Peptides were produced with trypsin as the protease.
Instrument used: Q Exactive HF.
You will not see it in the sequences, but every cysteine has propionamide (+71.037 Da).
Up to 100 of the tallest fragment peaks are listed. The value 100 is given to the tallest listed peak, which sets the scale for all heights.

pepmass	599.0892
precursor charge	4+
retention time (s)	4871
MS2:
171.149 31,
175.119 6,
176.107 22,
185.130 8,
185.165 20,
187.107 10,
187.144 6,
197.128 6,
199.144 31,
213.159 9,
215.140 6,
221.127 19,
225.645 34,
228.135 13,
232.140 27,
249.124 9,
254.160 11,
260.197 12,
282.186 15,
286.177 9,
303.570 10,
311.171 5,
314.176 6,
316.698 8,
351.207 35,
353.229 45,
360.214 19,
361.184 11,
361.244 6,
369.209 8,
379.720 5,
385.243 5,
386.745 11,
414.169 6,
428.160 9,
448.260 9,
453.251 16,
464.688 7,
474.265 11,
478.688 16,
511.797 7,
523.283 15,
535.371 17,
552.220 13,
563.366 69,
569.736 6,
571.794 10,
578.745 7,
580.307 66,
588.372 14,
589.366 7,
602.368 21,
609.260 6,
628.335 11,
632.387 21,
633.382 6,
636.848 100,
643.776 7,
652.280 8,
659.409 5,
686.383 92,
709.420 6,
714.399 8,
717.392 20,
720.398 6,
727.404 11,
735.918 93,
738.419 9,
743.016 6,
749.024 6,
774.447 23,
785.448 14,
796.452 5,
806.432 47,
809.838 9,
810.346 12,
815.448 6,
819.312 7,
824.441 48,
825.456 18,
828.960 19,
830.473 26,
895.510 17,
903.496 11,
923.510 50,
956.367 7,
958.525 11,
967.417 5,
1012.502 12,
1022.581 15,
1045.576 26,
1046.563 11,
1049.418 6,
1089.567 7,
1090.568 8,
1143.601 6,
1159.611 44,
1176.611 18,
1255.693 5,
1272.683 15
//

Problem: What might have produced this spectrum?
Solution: RPVPLCSVVVINSQLDKLEGR
Confidence: 0.99

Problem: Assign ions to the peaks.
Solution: {"636.848": "y11^2+", "735.918": "y13^2+", "686.383": "y12^2+", "563.366": "b5", "580.307": "y10^2+", "923.510": "b8", "824.441": "b7", "806.432": "b7-H2O", "353.229": "b3", "1159.611": "y10", "225.645": "b4^2+", "171.149": "int(VV-CO)", "199.144": "int(VV)", "232.140": "y2", "830.473": "y7", "1045.576": "y9", "602.368": "y5", "185.165": "int(VI-CO)", "717.392": "y6", "828.960": "y15^2+", "535.371": "a5", "453.251": "b8-H2O^2+", "1022.581": "b9", "282.186": "b5^2+", "1272.683": "y11", "523.283": "y9^2+", "785.448": "y14^2+", "228.135": "int(IN)", "474.265": "y4", "628.335": "y11-NH3^2+", "361.184": "y3", "958.525": "y8", "254.160": "b2", "727.404": "y13-NH3^2+", "187.107": "int(SV)", "571.794": "y10-NH3^2+", "286.177": "int(SVV)", "213.159": "int(VI)", "369.209": "b6^2+", "511.797": "b9^2+", "720.398": "b6-NH3", "197.128": "int(PV)", "175.119": "y1", "796.452": "a7", "385.243": "int(SVVV)"}

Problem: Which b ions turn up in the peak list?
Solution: b2, b3, b4, b5, b6, b7, b8 and b9.